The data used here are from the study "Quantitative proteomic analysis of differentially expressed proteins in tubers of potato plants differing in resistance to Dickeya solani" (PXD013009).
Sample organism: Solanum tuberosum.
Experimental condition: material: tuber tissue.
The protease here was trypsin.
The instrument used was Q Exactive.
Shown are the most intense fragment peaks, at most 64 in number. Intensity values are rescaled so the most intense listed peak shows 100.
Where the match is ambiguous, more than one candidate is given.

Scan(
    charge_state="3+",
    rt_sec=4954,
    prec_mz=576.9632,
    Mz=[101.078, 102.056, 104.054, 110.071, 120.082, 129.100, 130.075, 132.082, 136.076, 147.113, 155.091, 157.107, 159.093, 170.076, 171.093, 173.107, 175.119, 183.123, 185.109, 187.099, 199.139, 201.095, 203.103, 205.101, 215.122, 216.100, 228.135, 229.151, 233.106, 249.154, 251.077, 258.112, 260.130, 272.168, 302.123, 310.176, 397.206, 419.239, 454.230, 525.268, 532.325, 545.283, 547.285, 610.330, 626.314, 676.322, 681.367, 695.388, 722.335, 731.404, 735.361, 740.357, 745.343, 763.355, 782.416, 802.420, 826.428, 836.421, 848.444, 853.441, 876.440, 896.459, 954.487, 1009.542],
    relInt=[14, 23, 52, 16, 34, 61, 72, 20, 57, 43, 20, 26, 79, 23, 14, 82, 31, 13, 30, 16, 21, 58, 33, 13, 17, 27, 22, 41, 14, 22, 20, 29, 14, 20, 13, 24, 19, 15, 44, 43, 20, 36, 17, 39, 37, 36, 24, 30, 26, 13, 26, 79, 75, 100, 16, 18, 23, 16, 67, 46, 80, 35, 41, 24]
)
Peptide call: RWTTMSILNTAGSYK
ID confidence: 99%
Alternative assignments: -
PTMs: none
Chemical formula: C76H121N21O23S
Monoisotopic mass: 1727.8665 Da
Intensity explained: 47%
Bond coverage: 11 of 14
Neutral mass: 1727.868 Da
Order not shown by the fragments: R1-T4
Fragment annotation: 763.355 is b6, 876.440 is b7, 740.357 is y7, 159.093 is Imm-W, 745.343 is b6-H2O, 848.444 is a7, 136.076 is Imm-Y, 104.054 is Imm-M, 853.441 is y8, 454.230 is y4, 147.113 is y1, 525.268 is y5, 626.314 is y6, 545.283 is b4, 676.322 is b5, 203.103 is internal-TT, 735.361 is a6, 310.176 is y2, 228.135 is internal-LN, 397.206 is y3, 836.421 is y8-NH3